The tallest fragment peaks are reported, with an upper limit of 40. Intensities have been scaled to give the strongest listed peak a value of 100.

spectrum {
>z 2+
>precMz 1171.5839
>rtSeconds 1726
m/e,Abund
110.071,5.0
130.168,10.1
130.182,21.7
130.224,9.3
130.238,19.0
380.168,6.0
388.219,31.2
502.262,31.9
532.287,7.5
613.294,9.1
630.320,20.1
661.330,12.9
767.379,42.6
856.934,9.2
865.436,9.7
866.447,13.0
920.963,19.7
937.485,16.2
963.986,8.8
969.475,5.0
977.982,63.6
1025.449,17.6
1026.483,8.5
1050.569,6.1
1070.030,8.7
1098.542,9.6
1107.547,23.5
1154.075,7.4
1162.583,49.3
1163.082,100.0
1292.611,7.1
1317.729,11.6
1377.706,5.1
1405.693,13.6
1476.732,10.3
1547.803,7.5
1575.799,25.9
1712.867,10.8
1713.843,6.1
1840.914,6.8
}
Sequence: RVFEEGFGCPGLIAVHQNPSGK
ID confidence: 90%
Alternative assignments: nothing close
PTMs: none; Elemental formula: C104H160N30O30S; Precursor error: -4.5 ppm; Intensity explained: 82%; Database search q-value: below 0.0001; Protein match: Ketol-acid reductoisomerase (NADP(+)) (ilvC, B2URB8); Protein positions: 137-158; Measured neutral mass: 2341.153 Da; Stretches of unproven order: R1-E4, G6-C9, P10-L12, P19-S20
Fragment ions: prec-NH3^2+ (1163.082) | b18^2+ (977.982) | prec-H2O^2+ (1162.583) | y7 (767.379) | y5 (502.262) | y4 (388.219) | b15 (1575.799) | y6 (630.320) | b17^2+ (920.963) | b9 (1025.449) | y9 (937.485) | b13 (1405.693) | y8 (866.447) | b5 (661.330) | y13 (1317.729) | b16 (1712.867) | b14 (1476.732) | b21^2+ (1098.542) | b16^2+ (856.934) | y6-NH3 (613.294) | b20^2+ (1070.030) | b4 (532.287) | a15 (1547.803) | b12 (1292.611) | b17 (1840.914) | y10 (1050.569) | int HQN (380.168) | a13 (1377.706) | b18-NH3^2+ (969.475) | Imm-H (110.071)

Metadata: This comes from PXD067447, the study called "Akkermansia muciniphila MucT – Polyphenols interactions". Sample from Akkermansia muciniphila ATCC BAA-835. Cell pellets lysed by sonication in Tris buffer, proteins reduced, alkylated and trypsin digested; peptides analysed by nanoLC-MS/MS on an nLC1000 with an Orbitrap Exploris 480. Sample details: strain: MucT (ATCC BAA-835); material: cells; medium: basal medium; treatment: vehicle control; time: 21 h. The proteins had been digested by trypsin. The instrument was Orbitrap Exploris 480, and the fragmentation method was HCD.